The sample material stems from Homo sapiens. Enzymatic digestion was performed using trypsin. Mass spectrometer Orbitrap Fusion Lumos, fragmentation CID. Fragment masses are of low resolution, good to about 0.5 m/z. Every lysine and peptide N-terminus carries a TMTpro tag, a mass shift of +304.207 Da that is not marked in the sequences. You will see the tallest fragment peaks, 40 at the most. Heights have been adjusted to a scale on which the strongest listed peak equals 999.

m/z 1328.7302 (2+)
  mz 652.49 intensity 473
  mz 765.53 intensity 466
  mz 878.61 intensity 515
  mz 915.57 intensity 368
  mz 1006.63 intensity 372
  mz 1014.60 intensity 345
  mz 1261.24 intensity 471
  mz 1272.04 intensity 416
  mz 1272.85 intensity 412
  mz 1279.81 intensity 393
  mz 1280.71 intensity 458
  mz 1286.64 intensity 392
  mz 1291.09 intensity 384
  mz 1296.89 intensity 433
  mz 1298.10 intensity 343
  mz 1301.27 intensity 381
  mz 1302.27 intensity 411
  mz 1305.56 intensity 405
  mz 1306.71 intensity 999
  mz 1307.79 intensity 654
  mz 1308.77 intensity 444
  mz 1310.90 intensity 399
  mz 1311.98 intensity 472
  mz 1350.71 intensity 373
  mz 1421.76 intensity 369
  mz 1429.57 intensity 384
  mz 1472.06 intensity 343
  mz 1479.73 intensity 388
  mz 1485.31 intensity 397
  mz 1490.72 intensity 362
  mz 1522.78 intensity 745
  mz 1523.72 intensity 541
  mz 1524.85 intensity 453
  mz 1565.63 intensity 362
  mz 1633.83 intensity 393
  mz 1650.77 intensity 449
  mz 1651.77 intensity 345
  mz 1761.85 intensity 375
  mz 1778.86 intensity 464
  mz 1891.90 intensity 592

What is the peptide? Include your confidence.
1) LAYLLQQTDEYVANLTELVR | 99%

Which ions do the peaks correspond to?
915.57 y8, 1014.60 y9, 1306.71 y11, 1421.76 y12, 1522.78 y13, 1650.77 y14, 1778.86 y15, 1891.90 y16, 652.49 b3, 765.53 b4, 878.61 b5, 1006.63 b6, 1350.71 b9, 1479.73 b10, 1307.79 y11 isotope, 1523.72 y13 isotope, 1651.77 y14 isotope

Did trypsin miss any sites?
None.

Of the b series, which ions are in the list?
b3, b4, b5, b6, b9 and b10.